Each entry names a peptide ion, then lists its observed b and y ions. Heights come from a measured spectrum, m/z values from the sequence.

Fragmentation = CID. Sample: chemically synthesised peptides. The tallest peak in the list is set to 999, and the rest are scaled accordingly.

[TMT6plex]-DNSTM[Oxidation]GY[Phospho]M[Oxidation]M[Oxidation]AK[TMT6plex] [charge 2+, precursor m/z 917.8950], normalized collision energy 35
345.1971 999 b1
376.2757 480 y1
447.3128 230 y2
459.2401 390 b2
546.2721 240 b3
594.3483 90 y3
645.2626 10 y8++
647.3198 380 b4
688.7786 30 y9++
741.3837 150 y4
745.8000 20 y10++
794.3552 470 b5
851.3766 410 b6
984.4133 80 y5
1041.4348 370 y6
1094.4062 180 b7
1188.4702 170 y7
1241.4417 90 b8
1289.5178 180 y8
1376.5499 180 y9
1388.4771 40 b9
1459.5143 250 b10
1490.5928 500 y10

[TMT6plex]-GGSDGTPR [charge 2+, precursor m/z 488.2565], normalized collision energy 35
175.1190 60 y1
272.1717 40 y2
344.2131 10 b2
430.2408 749 y4
431.2452 140 b3
545.2678 40 y5
546.2721 999 b4
603.2936 40 b5
689.3213 10 y7
704.3412 150 b6
801.3940 20 b7

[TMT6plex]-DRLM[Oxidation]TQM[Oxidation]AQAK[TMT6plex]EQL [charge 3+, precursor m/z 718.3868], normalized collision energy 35
345.1971 15 b1
569.2833 15 b7++
604.8019 46 b8++
668.8312 61 b9++
696.8713 999 y10++
746.4610 31 y4
817.4981 61 y5
882.9787 15 b11++
904.9816 15 y13++
945.5566 31 y6
1016.5938 15 y7

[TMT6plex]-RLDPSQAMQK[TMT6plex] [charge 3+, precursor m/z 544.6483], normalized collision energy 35
193.6393 40 b1++
250.1813 10 b2++
307.6948 999 b3++
318.1910 10 y3++
376.2757 120 y1
386.2713 20 b1
399.7372 20 b5++
463.7665 80 b6++
499.3554 80 b2
504.3343 130 y2
509.7813 80 y7++
564.8053 70 b8++
614.3823 110 b3
628.8346 30 b9++
635.3748 70 y3
706.4119 50 y4
997.5628 10 b7
1018.5553 310 y7

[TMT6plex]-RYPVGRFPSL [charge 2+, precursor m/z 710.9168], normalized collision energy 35
219.1339 16 y2
316.1867 94 y3
386.2713 375 b1
401.7423 16 b5++
463.2551 140 y4
479.7928 531 b6++
549.3347 125 b2
553.3270 281 b7++
601.8535 125 b8++
619.3562 31 y5
645.3694 999 b9++
646.3874 515 b3
676.3777 62 y6
745.4558 47 b4
802.4773 94 b5
872.4988 546 y8
958.5784 78 b6
1035.5621 796 y9

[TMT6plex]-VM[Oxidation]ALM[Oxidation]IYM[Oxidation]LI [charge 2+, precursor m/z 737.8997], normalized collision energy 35
245.1860 143 y2
392.2214 285 y3
555.2847 428 y4
660.3952 428 b4
668.3688 285 y5
807.4306 428 b5
815.4042 285 y6
920.5146 999 b6
1083.5780 713 b7
1230.6134 713 b8

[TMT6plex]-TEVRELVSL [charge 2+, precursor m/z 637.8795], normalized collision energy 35
219.1339 80 y2
331.2179 130 b1
358.7187 190 y6++
422.7399 390 b5++
431.2864 20 y4
460.2605 779 b2
472.7742 10 y8++
479.2820 539 b6++
528.8162 869 b7++
559.3289 210 b3
560.3290 50 y5
572.3322 999 b8++
715.4300 50 b4
716.4301 90 y6
815.4985 899 y7
844.4726 20 b5
944.5411 160 y8
957.5566 80 b6
1056.6251 160 b7
1143.6571 20 b8

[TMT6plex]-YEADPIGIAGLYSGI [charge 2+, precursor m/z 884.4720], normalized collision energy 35
276.1554 64 y3
439.2187 170 y4
680.3614 871 y7
708.3402 234 b4
850.4669 382 y9
918.4770 298 b6
975.4985 298 b7
1060.6038 489 y11
1088.5825 999 b8
1159.6196 340 b9
1216.6411 85 b10
1246.6677 43 y13
1329.7252 276 b11

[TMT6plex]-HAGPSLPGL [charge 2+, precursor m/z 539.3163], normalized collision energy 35
286.1761 609 y3
340.1899 10 b5++
367.2291 20 b1
396.7319 60 b6++
399.2602 30 y4
438.2662 30 b2
445.2583 70 b7++
473.7690 150 b8++
486.2922 20 y5
495.2877 300 b3
583.3450 10 y6
640.3665 10 y7
679.3725 30 b5
792.4565 999 b6

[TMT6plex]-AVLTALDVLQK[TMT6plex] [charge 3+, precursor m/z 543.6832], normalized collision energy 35
252.6708 39 y2++
301.2073 59 b1
309.2128 98 y3++
358.7470 39 y4++
376.2757 784 y1
400.2757 78 b2
416.2605 59 y5++
472.8026 98 y6++
504.3343 999 y2
508.3211 333 y7++
513.3598 157 b3
614.4075 59 b4
617.4184 314 y3
685.4446 118 b5
716.4868 20 y4
798.5287 59 b6
831.5137 20 y5
913.5556 294 b7
1012.6240 137 b8
1125.7081 20 b9

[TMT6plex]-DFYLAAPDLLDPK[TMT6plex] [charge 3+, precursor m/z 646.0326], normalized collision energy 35
237.1679 60 y2++
376.2757 100 y1
473.3285 999 y2
492.2656 10 b2
513.8053 460 y7++
549.3239 60 y8++
588.3555 539 y3
655.3289 20 b3
701.4395 160 y4
768.4130 100 b4
814.5236 20 y5
839.4501 220 b5
910.4872 869 b6
1026.6033 50 y7
1122.5669 70 b8
1235.6510 30 b9
1463.7620 30 b11

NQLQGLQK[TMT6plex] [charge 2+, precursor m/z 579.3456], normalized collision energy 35
243.1088 420 b2
337.7236 40 y4++
356.1928 440 b3
376.2757 699 y1
401.7528 60 y5++
458.2949 280 y6++
484.2514 380 b4
504.3343 979 y2
522.3242 110 y7++
541.2729 150 b5
617.4184 170 y3
654.3569 390 b6
674.4398 999 y4
782.4155 280 b7
802.4984 639 y5
915.5825 460 y6